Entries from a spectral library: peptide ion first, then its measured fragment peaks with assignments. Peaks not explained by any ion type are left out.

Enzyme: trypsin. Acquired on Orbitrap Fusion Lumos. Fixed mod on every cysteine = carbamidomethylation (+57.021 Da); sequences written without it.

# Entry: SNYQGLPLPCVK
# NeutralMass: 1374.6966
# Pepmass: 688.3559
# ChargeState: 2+
# m/z (Th);rel_int;assignment
101.07;1.4;immonium Q
129.10;1.2;y1-18
136.08;24.0;immonium Y
147.11;3.0;y1
158.09;1.1;internal-QG-28
174.09;3.0;a2
183.15;13.6;internal-LP-28
185.06;3.8;b2-17
186.09;1.3;internal-QG
202.08;34.7;b2
211.14;15.1;internal-LP
230.09;1.5;internal-PC-28
246.18;2.8;y2
258.09;11.8;internal-PC
292.13;10.1;internal-YQ
299.17;3.0;internal-QGL
324.23;7.9;internal-LPL
348.12;3.0;b3-17
349.15;6.8;internal-YQG
357.16;13.9;internal-PCV
365.14;11.0;b3
406.22;4.4;y3
468.22;3.6;internal-PLPC
476.18;2.7;b4-17
485.25;1.5;y4-18
503.26;100.0;y4
533.20;3.4;b5-17
550.22;3.5;b5
567.30;4.9;internal-PLPCV
645.30;1.1;b6-18
646.28;3.8;b6-17
713.40;75.7;y6
826.48;5.9;y7
883.50;31.6;y8
994.53;8.8;y9-17
1011.57;6.2;y9
1174.62;1.4;y10
Match probability: 99%

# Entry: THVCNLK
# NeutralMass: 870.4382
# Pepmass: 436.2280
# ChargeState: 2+
# m/z (Th);rel_int;assignment
110.07;39.0;immonium H
129.10;39.1;y1-18
130.09;28.5;y1-17
147.11;39.6;y1
209.14;8.0;internal-HV-28
211.12;21.2;a2
221.10;13.6;b2-18
237.13;12.0;internal-HV
239.11;100.0;b2
260.11;23.0;internal-VC
260.20;15.4;y2
275.08;19.3;internal-CN
338.18;25.4;b3
357.21;6.0;y3-17
374.15;27.6;internal-VCN
374.24;12.2;y3
388.16;8.5;internal-CNL
487.23;7.8;internal-VCNL
498.21;8.3;b4
517.24;7.6;y4-17
534.27;39.5;y4
612.26;28.9;b5
633.34;98.4;y5
770.40;96.8;y6
Match probability: 99%

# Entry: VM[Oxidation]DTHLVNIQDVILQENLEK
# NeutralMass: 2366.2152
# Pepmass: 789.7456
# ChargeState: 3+
# m/z (Th);rel_int;assignment
101.07;8.3;immonium Q
147.11;4.7;y1
200.14;10.4;internal-NI-28
228.13;4.8;internal-NI
242.15;11.7;internal-IQ
244.09;17.3;internal-QD
247.11;5.0;b2
258.15;4.1;y2-18
343.16;5.6;internal-QDV
354.14;4.9;internal-DTH
357.17;16.6;internal-IQD
371.19;6.3;internal-LQE
389.24;5.8;y3
406.70;4.3;b7^2+
471.22;4.7;internal-NIQD
503.29;14.1;y4
520.26;6.3;b9^2+
600.24;9.8;b5
632.32;18.9;y5
649.33;6.1;b6-64
713.33;21.1;b6
743.36;16.1;y6-17
760.38;27.5;y6
812.40;37.3;b7
873.47;64.0;y7
926.44;100.0;b8
986.55;42.8;y8
1039.52;30.9;b9
1085.62;7.4;y9
1200.64;21.5;y10
1282.61;61.0;b11
Match probability: 99%